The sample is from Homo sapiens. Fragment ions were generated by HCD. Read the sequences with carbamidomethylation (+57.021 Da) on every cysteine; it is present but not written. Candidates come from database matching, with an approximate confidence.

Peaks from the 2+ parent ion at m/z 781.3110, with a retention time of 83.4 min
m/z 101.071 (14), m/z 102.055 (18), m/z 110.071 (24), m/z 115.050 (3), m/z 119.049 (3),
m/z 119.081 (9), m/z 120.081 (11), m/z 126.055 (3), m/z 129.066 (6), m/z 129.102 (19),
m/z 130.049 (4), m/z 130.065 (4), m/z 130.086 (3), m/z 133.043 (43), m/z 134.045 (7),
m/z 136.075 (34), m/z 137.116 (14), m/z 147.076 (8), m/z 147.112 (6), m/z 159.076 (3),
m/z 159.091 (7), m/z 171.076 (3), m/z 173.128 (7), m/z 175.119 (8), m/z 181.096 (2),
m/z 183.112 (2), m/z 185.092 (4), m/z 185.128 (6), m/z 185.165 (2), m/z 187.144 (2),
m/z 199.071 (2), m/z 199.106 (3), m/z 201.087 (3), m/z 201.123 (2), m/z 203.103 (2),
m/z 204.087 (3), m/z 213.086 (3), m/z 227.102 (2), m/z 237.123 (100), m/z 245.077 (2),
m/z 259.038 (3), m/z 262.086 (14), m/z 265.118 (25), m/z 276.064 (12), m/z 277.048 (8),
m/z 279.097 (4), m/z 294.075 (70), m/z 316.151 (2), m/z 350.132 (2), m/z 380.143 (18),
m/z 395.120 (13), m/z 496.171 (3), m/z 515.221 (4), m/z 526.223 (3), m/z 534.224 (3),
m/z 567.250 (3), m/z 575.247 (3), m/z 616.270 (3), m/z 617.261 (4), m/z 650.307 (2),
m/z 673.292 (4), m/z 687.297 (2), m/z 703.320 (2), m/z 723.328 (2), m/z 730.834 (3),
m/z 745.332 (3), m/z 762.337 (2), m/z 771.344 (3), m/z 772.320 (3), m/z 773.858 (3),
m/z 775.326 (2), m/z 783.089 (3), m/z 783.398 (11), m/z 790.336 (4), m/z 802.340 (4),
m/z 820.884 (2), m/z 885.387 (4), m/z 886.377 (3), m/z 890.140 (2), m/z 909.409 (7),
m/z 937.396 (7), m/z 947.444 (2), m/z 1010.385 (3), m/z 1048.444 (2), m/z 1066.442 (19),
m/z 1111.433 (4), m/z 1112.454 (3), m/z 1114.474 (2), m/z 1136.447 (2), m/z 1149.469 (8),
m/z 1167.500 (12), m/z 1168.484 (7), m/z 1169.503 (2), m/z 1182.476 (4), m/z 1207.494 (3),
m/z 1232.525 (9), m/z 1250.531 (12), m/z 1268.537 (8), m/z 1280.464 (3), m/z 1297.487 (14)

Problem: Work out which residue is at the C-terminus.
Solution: Aspartate, symbol D.

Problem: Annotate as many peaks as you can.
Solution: 134.045: y1 +D; 294.075: y2 +C; 395.120: y3 +T; 496.171: y4 +T; 1010.385: y8; 1111.433: y9 +T; 1182.476: y10 +A; 1297.487: y11 +D; 265.118: b2 +TY; 380.143: b3 +D; 790.336: b7; 937.396: b8 +F; 1066.442: b9 +E; 1167.500: b10 +T; 1268.537: b11 +T; 276.064: y2-H2O; 534.224: b5-H2O; 772.320: b7-H2O; 1048.444: b9-H2O; 1149.469: b10-H2O; 575.247: b10-H2O 2+; 1250.531: b11-H2O; 237.123: a2; 762.337: a7; 909.409: a8; 185.092: int(TT-H2O); 203.103: int(TT); 262.086: int(TC); 279.097: int(YD); 350.132: int(YDA); 515.221: int(THFE); 102.055: immonium E; 110.071: immonium H; 120.081: immonium F; 133.043: immonium C(cam); 136.075: immonium Y

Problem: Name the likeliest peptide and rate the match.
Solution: TYDATTHFETTCD
Chance of being right: 99%

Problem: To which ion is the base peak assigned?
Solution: Assignment for m/z 237.123: a2, i.e. the first 2 residues (TY), charge 1+, minus CO.

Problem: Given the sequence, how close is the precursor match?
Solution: Taking 781.3092 as the calculated m/z, the error equals +2.3 ppm.